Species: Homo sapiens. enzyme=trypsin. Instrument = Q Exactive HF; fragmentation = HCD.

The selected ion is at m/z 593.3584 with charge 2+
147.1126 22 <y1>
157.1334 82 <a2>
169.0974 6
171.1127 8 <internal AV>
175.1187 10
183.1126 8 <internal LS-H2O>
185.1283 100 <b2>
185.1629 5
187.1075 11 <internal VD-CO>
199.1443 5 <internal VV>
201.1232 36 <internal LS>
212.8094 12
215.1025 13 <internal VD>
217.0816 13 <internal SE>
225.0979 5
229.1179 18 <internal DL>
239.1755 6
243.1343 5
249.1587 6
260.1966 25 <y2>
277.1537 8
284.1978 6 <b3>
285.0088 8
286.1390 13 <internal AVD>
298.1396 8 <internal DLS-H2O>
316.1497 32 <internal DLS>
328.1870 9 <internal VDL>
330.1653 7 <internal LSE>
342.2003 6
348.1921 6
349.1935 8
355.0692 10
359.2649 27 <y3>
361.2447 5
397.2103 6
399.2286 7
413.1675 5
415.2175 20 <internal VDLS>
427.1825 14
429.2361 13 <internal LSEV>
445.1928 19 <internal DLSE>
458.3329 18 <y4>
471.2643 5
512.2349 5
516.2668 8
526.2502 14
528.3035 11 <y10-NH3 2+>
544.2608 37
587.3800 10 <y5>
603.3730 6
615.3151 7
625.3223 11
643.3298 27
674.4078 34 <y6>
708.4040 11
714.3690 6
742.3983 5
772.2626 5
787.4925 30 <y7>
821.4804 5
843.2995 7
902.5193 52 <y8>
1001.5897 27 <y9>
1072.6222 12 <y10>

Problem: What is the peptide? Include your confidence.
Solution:
  LAVDLSEVVIK - 0.99

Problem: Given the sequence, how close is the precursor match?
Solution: m/z (calc) = 593.3581; error = +0.5 ppm.

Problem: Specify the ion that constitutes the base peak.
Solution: That's b2 at m/z 185.1283, in other words the first 2 residues (LA), charge 1+.

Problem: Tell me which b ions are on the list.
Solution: b2 and b3.